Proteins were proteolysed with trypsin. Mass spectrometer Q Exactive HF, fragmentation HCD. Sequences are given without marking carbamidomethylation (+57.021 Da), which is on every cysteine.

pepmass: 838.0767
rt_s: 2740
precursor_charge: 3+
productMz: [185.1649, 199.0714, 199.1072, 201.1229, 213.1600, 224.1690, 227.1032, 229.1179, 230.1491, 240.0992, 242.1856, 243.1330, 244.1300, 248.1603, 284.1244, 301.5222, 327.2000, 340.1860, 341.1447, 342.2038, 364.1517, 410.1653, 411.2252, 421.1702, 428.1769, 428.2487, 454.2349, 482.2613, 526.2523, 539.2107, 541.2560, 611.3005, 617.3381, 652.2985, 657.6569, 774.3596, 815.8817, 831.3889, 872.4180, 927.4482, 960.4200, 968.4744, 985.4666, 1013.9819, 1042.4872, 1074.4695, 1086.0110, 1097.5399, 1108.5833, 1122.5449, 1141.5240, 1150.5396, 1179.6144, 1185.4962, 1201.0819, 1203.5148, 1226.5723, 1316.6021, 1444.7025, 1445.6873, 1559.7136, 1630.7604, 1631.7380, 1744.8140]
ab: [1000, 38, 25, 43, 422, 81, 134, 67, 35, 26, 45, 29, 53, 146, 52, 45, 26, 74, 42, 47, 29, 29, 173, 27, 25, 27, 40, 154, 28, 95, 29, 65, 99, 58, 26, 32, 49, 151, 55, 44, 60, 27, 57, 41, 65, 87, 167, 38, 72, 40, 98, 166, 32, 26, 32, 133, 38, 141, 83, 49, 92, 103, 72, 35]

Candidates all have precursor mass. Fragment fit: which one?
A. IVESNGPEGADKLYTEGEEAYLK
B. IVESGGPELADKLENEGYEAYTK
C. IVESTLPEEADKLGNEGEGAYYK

Candidate B.

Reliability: firm
Ion assignments:
a2 185.1649
internal PE-CO 199.1072
internal VE-CO 201.1229
b2 213.1600
internal PE 227.1032
internal VE 229.1179
y2-H2O 230.1491
internal KL 242.1856
internal EL 243.1330
internal DK 244.1300
y2 248.1603
internal GPE 284.1244
internal PEL 340.1860
internal GGPE 341.1447
b3 342.2038
internal YEA 364.1517
y3 411.2252
internal GYEA 421.1702
internal LADK 428.2487
y4 482.2613
internal PELAD 526.2523
y5 611.3005
y6 774.3596
y14++ 815.8817
y7 831.3889
y15++ 872.4180
y8 960.4200
y17++ 985.4666
y18++ 1013.9819
y19++ 1042.4872
y9 1074.4695
y20++ 1086.0110
y21-H2O++ 1141.5240
y21++ 1150.5396
y10-H2O 1185.4962
y10 1203.5148
y11 1316.6021
y12 1444.7025
y13 1559.7136
y14 1630.7604